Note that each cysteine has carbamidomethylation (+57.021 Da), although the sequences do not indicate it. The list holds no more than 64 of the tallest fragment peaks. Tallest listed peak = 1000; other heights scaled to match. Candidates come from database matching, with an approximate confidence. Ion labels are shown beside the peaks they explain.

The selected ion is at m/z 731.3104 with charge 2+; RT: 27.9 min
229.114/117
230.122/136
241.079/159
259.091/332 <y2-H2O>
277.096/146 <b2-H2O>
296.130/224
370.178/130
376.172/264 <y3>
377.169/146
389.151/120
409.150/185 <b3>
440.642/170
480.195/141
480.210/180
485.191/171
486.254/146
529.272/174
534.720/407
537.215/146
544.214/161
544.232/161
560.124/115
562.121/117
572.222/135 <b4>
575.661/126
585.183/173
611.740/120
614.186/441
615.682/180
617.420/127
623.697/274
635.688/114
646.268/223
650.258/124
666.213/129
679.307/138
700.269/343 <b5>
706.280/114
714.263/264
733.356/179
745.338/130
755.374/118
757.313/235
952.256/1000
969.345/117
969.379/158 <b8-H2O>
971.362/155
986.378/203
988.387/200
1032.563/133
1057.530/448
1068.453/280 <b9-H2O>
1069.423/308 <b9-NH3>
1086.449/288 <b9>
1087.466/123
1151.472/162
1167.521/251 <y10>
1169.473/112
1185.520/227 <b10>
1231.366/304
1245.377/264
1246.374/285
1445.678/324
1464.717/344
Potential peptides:
#1 YMNYQGETVVEE, probability 0.99
Modifications: none
Formula: C63H92N14O24S
Calculated monoisotopic mass: 1460.6130 Da
Precursor mass error: -4.6 ppm
Matched intensity: 22%
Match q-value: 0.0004
Protein's organism: Caulobacter vibrioides
Order not shown by the fragments: Y1-M2, G6-V9

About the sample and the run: Taxonomy: Caulobacter vibrioides NA1000. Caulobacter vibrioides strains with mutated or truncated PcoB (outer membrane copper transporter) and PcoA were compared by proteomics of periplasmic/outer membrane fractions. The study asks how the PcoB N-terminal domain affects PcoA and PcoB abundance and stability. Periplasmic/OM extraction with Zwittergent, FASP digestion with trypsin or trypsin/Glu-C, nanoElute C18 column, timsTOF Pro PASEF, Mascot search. Sample details: strain: NA1000; medium: PYE. Cleavage enzyme: trypsin. The data come from timsTOF Pro.